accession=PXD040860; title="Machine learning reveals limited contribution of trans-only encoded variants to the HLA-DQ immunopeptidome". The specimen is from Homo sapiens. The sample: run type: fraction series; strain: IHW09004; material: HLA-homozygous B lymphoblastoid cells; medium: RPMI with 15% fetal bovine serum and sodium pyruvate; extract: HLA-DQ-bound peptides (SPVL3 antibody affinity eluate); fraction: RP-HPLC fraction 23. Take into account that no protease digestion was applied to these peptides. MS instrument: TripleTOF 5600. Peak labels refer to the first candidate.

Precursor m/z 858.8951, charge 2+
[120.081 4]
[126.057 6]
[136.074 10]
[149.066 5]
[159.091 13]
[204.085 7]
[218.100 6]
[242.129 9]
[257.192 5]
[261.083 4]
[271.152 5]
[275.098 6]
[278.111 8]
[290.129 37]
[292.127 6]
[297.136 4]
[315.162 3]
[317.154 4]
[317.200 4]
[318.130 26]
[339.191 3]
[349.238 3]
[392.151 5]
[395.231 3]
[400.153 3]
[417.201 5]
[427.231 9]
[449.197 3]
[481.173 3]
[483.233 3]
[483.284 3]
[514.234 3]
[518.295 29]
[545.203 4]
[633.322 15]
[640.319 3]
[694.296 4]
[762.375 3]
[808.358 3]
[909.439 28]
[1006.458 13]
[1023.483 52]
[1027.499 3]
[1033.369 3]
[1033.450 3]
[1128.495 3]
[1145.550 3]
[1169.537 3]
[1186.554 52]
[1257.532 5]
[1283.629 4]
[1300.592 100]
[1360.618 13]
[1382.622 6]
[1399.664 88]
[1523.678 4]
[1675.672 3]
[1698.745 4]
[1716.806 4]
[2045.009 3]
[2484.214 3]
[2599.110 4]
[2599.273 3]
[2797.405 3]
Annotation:
y4: 518.30
y5: 633.32
y6: 762.38
y7: 909.44
y8: 1023.48
y9: 1186.55
y10: 1300.59
y11: 1399.66
b2: 318.13
b3: 417.20
b5: 694.30
b6: 808.36
y8-17: 1006.46
y9-17: 1169.54
y11-17: 1382.62
a2: 290.13
p: 1716.81
internal-NY: 278.11
internal-FED: 392.15
Imm-F: 120.08
Imm-Y: 136.07
Imm-W: 159.09
Possible identities:
1. WMVNYNFEDETIR (very high, 99%)
Modified residues: none
Elemental formula: C77H109N19O24S
Calculated monoisotopic mass: 1715.7614 Da
Precursor mass error: +8.3 ppm
Share of listed intensity explained: 74%
Protein's organism: Homo sapiens
Stretches of unproven order: W1-M2, E10-R13